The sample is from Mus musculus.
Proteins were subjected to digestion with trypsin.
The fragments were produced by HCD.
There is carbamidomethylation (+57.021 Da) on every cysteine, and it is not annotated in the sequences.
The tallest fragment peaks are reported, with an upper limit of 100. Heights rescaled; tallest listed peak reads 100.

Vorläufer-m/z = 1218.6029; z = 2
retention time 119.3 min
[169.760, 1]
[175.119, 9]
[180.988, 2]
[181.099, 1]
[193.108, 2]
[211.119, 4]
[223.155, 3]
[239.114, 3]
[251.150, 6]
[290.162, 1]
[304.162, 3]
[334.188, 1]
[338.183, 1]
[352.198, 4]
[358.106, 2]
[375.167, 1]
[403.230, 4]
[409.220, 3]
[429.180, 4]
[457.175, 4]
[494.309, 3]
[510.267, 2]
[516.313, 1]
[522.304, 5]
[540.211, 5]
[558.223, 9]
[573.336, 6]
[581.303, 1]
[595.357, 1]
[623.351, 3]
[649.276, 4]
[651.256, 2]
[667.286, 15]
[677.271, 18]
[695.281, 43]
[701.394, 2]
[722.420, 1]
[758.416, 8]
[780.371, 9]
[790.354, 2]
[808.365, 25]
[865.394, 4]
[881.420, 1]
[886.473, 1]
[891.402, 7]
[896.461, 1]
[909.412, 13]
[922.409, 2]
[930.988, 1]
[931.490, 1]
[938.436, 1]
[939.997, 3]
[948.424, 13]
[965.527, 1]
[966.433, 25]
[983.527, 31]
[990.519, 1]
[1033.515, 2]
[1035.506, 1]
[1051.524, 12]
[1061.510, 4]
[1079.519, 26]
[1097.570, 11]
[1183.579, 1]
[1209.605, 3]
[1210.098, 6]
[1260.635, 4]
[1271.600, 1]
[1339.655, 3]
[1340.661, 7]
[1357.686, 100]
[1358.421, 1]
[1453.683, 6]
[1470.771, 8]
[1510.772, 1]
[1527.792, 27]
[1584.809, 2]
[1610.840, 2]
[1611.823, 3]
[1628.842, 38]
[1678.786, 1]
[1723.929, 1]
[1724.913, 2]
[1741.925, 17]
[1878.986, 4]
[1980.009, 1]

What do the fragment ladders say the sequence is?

The 2+ precursor at m/z 1218.6029 corresponds to a neutral mass of 2435.191 Da.

y ions, from the C-terminus, starting at water plus a proton (19.018):
y1 175.119: +156.101 = R
y2 304.162: +129.043 = E
y3 403.230: +99.068 = V
y4 516.313: +113.083 = L/I
y5 573.336: +57.023 = G
y6 701.394: +128.058 = Q
y7 758.416: +57.022 = G
y8 886.473: +128.057 = Q
y9 983.527: +97.054 = P
y10 1097.570: +114.043 = N
y11 1260.635: +163.065 = Y
y12 1357.686: +97.051 = P
y13 1470.771: +113.085 = L/I
y14 1527.792: +57.021 = G
y15 1628.842: +101.050 = T
y16 1741.925: +113.083 = L/I
y17 1878.986: +137.061 = H
Whole peptide (MH+) minus the last y ion: 557.21 = a gap of unknown composition

Series: b; read from: N-terminus; start: a proton (1.007):
b 358.106: +357.099 = a gap of unknown composition
b 457.175: +99.069 = V
b 558.223: +101.048 = T
b 695.281: +137.058 = H
b 808.365: +113.084 = L/I
b 909.412: +101.047 = T
b 966.433: +57.021 = G
b 1079.519: +113.086 = L/I
b 1453.683: +374.164 = a gap of unknown composition
b 1678.786: +225.103 = perhaps P + Q (order unknown)

Combined: <gap 357.099>VTHLTGLPYNPQGQGLVER. These steps give only the mass of each gap. L stands for leucine or isoleucine, which have the same mass.

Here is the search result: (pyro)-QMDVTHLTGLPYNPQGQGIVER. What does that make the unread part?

(pyro)-QMD weighs 357.099, for the gap of 357.099.
Whole peptide: calculated 2435.190 Da, measured 2435.191.

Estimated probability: 99%
Assignments: 175.119 (y1), 211.119 (int(TH-CO)), 223.155 (int(HL-CO)), 239.114 (int(TH)), 251.150 (int(HL)), 304.162 (y2), 334.188 (int(THL-H2O)), 338.183 (int(VTH)), 352.198 (int(THL)), 358.106 (b3), 375.167 (int(PYN)), 403.230 (y3), 409.220 (int(HLTG)), 429.180 (a4), 457.175 (b4), 516.313 (y4), 540.211 (b5-H2O), 558.223 (b5), 573.336 (y5), 581.303 (int(PQGQGI)), 667.286 (a6), 677.271 (b6-H2O), 695.281 (b6), 701.394 (y6), 758.416 (y7), 780.371 (a7), 790.354 (b7-H2O), 808.365 (b7), 881.420 (a8), 886.473 (y8), 891.402 (b8-H2O), 909.412 (b8), 930.988 (y17-H2O++), 931.490 (y17-NH3++), 938.436 (a9), 939.997 (y17++), 948.424 (b9-H2O), 966.433 (b9), 983.527 (y9), 990.519 (y18++), 1051.524 (a10), 1061.510 (b10-H2O), 1079.519 (b10), 1097.570 (y10), 1209.605 (parent-H2O++), 1210.098 (parent-NH3++), 1260.635 (y11), 1340.661 (y12-NH3), 1357.686 (y12), 1453.683 (b13), 1470.771 (y13), 1510.772 (y14-NH3), 1527.792 (y14), 1610.840 (y15-H2O), 1611.823 (y15-NH3), 1628.842 (y15), 1678.786 (b15), 1741.925 (y16), 1878.986 (y17)